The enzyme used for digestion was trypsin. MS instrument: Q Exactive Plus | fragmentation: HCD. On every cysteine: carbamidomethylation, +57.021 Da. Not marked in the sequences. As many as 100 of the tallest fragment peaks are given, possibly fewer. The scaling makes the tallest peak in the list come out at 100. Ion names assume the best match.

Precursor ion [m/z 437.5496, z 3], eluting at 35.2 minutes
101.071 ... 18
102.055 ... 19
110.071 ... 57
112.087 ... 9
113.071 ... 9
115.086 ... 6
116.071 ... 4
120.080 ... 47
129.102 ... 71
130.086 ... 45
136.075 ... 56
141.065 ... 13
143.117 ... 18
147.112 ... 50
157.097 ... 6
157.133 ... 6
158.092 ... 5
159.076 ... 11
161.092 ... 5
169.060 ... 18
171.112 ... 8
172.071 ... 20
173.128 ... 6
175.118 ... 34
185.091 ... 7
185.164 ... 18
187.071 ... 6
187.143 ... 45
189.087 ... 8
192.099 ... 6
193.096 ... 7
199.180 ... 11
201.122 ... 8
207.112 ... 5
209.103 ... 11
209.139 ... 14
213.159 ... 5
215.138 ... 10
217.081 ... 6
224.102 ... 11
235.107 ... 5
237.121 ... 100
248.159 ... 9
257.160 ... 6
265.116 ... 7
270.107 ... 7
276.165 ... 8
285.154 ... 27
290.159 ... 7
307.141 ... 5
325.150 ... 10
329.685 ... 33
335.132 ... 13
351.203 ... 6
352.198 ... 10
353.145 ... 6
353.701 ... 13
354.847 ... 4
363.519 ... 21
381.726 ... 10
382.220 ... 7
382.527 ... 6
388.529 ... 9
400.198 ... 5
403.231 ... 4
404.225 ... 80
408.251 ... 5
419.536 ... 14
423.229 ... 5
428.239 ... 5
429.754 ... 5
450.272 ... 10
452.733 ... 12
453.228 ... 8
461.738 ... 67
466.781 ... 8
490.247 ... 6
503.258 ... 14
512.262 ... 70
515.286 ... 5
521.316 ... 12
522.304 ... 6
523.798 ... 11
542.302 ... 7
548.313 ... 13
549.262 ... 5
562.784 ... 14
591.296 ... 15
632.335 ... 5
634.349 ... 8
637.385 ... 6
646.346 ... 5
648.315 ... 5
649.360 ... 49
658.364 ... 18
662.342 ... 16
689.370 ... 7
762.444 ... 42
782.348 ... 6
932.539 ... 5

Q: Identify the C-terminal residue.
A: Arginine (R).

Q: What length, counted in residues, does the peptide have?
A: Its length is 11 residues.

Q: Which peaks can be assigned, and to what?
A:
  175.12 y1
  403.23 y3
  353.70 y5^2+
  404.23 y6^2+
  461.74 y7^2+
  512.26 y8^2+
  562.78 y9^2+
  591.30 y10^2+
  187.07 b2
  158.09 y1-17
  542.30 y4-17
  689.37 y5-17
  452.73 y7-18^2+
  453.23 y7-17^2+
  503.26 y8-18^2+
  169.06 b2-18
  270.11 b3-18
  102.06 a1
  159.08 a2
  112.09 R-17 immonium
  120.08 F immonium

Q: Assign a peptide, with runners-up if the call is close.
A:
1. EGTTN[+0.9840]TFRVER 99%

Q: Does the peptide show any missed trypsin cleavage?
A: Missed cleavage count: 1; located after R8.

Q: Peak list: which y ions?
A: y1, y3, y5, y6, y7, y8, y9 and y10.

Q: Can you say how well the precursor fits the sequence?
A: The error is +0.6 ppm relative to the theoretical m/z of 437.5494.

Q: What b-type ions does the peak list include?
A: b2.